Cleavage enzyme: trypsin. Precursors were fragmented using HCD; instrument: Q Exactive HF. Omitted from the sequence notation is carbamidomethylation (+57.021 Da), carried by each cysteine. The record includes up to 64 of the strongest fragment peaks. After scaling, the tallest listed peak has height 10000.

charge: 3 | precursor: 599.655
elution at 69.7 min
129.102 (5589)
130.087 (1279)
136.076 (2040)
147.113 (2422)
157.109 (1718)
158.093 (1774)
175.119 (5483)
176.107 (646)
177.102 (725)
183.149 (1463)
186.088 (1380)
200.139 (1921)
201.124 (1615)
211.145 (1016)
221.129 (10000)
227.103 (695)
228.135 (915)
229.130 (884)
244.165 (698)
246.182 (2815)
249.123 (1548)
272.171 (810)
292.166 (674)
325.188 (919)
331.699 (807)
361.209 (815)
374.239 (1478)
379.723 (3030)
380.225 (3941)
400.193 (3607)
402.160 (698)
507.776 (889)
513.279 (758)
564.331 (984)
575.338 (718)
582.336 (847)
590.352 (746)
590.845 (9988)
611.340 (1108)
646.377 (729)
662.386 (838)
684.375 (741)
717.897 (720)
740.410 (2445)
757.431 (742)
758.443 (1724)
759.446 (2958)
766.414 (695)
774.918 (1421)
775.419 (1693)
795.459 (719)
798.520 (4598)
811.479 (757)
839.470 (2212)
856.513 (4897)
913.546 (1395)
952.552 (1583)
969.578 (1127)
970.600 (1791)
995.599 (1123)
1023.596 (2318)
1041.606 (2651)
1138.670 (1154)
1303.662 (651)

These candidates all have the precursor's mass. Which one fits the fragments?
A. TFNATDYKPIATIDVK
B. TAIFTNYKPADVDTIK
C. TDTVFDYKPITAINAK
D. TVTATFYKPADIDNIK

Select A (TFNATDYKPIATIDVK).

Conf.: 99%
Matched peaks: {"y1": 147.11, "y2": 246.18, "y3": 361.21, "y5": 575.34, "y6": 646.38, "y8": 856.51, "y13++": 717.90, "y14++": 774.92, "b2": 249.12, "y1-H2O": 129.10, "y1-NH3": 130.09, "a2": 221.13, "int(NATD)": 402.16, "int(PIATID)": 611.34, "Imm-Y": 136.08, "y14++ isotope": 775.42}